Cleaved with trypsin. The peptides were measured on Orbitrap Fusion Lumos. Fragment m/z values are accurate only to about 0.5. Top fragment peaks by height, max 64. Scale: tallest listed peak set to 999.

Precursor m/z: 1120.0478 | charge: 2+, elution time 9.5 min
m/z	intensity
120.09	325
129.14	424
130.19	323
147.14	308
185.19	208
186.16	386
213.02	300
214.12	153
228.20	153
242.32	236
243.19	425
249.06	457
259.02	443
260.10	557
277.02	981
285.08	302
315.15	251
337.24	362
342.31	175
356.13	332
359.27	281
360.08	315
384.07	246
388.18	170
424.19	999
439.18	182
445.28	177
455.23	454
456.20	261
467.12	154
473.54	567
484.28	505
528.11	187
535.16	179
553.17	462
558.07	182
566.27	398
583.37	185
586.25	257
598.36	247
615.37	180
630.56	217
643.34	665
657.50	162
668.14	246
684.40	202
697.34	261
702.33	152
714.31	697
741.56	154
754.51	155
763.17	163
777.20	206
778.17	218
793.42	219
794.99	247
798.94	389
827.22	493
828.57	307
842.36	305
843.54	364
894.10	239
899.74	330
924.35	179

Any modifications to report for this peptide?
The answer is yes: oxidation on M1.

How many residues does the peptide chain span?
Peptide length = 20 residues.

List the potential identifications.
  M(ox)EFENKEDLSGTQAGLNVIK (firm)

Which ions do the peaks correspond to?
147.14 (y1+), 260.10 (y2+), 359.27 (y3+), 586.25 (y5+), 643.34 (y6+), 714.31 (y7+), 842.36 (y8+), 277.02 (b2+), 424.19 (b3+), 553.17 (b4+), 924.35 (b7+), 129.14 (y1-H2O+), 455.23 (y4-H2O+), 697.34 (y7-NH3+), 259.02 (b2-H2O+), 535.16 (b4-H2O+), 777.20 (b6-H2O+), 778.17 (b6-NH3+), 249.06 (a2+)

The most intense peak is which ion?
The peak at m/z 424.19 is b3+: the first 3 residues (MEF), charge 1+.

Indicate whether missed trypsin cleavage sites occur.
1 (after K6).

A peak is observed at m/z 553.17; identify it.
m/z 553.17 is assigned as b4+, that is, the first 4 residues (MEFE), charge 1+.

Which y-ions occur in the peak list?
y1, y2, y3, y5, y6, y7 and y8.